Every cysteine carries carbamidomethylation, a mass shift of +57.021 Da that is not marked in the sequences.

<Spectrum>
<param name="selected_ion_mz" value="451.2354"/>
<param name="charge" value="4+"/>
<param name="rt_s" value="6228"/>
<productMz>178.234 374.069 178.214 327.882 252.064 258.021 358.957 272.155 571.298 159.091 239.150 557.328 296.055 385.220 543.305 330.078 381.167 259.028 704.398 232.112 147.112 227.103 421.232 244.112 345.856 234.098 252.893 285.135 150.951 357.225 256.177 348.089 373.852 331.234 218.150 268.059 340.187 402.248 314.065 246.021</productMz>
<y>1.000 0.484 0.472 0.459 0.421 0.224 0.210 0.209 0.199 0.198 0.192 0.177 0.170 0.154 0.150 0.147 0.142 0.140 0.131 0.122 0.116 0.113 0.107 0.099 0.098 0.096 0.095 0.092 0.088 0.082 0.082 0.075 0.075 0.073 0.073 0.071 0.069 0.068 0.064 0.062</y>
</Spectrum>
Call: VREWFGWHFPELAK
Match probability: 99%
PTMs: none | Chemical formula: C89H120N22O19 | Theoretical neutral mass: 1800.9100 Da | Mass error: +1.4 ppm | Matched intensity: 27% | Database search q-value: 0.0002 | Measured neutral mass: 1800.912 Da | Stretches of unproven order: V1-R2, F5-W7, P10-E11
Peaks accounted for:
m/z 147.112: y1
m/z 159.091: imm W
m/z 218.150: y2
m/z 239.150: b2-17
m/z 256.177: b2
m/z 331.234: y3
m/z 340.187: PEL internal
m/z 357.225: a3
m/z 381.167: GWH internal
m/z 385.220: b3
m/z 421.232: y7^2+
m/z 543.305: a4
m/z 557.328: y5
m/z 571.298: b4
m/z 704.398: y6

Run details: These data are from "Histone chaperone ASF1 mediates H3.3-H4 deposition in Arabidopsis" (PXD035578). This sample is of Arabidopsis thaliana origin. The digestion used trypsin. The method of fragmentation was HCD.